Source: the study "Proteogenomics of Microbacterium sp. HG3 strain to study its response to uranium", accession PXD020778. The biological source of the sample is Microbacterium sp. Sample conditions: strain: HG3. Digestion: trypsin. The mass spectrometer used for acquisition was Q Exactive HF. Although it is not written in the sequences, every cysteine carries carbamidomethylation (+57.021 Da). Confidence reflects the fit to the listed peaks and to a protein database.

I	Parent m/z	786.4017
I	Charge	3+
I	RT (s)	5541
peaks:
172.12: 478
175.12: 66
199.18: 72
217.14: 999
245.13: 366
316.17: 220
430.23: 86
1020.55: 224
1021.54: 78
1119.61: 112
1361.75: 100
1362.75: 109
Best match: MIAMSGEYIEIVYTGLRPGEK (0.90)
Modified residues: none
Chemical formula: C105H169N25O32S2
Precursor error: +1.1 ppm
Intensity explained: 76%
Bond coverage: 6 of 20
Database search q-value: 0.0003
Precursor neutral mass: 2356.183 Da
Stretches of unproven order: M1-I2, M4-I9, E10-I11, Y13-R17, P18-K21
Assignments: a2+ at 217.14, b2+ at 245.13, b3+ at 316.17, y4+ at 430.23, y9+ at 1020.55, y10+ at 1119.61, y12+ at 1361.75, y12+ 13C at 1362.75